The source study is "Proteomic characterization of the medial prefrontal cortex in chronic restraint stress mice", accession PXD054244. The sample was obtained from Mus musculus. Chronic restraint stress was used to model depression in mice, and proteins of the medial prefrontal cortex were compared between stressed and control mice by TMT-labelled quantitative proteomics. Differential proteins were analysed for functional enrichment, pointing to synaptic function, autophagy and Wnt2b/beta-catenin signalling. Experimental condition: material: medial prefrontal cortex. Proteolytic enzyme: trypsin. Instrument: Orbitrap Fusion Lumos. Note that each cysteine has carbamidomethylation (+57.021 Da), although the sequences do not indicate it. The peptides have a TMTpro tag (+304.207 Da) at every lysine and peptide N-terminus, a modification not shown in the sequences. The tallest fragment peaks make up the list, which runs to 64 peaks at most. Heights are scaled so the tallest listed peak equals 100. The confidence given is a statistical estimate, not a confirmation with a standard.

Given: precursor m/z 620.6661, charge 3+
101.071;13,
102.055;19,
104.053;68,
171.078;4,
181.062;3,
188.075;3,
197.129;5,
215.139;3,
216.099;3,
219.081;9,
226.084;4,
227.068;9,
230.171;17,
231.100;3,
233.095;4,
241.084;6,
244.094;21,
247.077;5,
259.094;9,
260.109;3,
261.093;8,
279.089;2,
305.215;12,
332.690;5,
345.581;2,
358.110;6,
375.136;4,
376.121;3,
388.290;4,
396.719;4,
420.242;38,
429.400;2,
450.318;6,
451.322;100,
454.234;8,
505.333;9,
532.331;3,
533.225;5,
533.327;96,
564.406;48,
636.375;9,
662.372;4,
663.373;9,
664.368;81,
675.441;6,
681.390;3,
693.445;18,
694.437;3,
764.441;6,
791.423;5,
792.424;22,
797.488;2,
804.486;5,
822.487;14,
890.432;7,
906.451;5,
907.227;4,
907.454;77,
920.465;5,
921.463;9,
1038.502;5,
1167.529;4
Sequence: DLMQDMEELK - near certain, 99%
Modified residues: only the fixed ones
Elemental formula: C67[13C]14H136N14[15N]4O26S2
Error: +5.3 ppm
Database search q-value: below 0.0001
Measured neutral mass: 1858.976 Da
Order not fixed by the main ion series: none
Peak assignments:
101.07: immonium Q
102.06: immonium E
104.05: immonium M
216.10: internal QD-CO
219.08: internal DM-CO
231.10: internal EE-CO
233.10: internal ME-CO
241.08: internal EE-H2O
244.09: internal QD
247.08: internal DM
259.09: internal EE
260.11: internal MQ
261.09: internal ME
305.22: intact tag
358.11: internal DME-H2O
375.14: internal MQD
376.12: internal DME
420.24: b1
451.32: y1
505.33: a2
533.33: b2
564.41: y2
636.38: a3
664.37: b3
675.44: y3-H2O
693.45: y3
792.42: b4
804.49: y4-H2O
822.49: y4
890.43: b5-NH3
907.45: b5
1038.50: b6
1167.53: b7